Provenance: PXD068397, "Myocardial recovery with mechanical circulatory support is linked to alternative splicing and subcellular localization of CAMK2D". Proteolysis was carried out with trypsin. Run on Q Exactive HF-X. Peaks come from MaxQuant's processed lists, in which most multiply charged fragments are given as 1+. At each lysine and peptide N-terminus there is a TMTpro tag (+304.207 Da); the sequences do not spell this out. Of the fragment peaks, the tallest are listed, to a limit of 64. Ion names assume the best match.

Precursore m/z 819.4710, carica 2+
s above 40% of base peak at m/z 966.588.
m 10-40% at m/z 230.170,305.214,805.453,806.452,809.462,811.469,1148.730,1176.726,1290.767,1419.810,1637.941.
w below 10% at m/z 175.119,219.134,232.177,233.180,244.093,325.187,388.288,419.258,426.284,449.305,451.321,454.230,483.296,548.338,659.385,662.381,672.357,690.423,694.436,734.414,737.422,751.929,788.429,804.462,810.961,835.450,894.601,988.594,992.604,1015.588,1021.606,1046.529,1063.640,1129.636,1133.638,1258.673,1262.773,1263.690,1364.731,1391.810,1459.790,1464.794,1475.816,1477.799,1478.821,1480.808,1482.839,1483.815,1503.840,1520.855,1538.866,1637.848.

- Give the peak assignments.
  219.134 y_2+, 672.357 y_6+, 419.258 b_1+, 966.588 b_3+, 1063.640 b_4+, 1176.726 b_5+, 1290.767 b_6+, 1419.810 b_7+, 1520.855 b_8+, 1503.840 b_8-NH3+, 751.929 b_8-H2O++, 1148.730 a_5+, 1262.773 a_6+, 1391.810 a_7+, 810.961 precursor-NH3++, 1637.941 precursor+, 325.187 internal-PLN, 454.230 internal-PLNE, 305.214 tag ion

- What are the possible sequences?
  NKDPLNETV
Confidence: firm, 99%
Also possible: n/a

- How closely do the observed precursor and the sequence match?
  The error is -0.4 ppm relative to the theoretical m/z of 819.4713.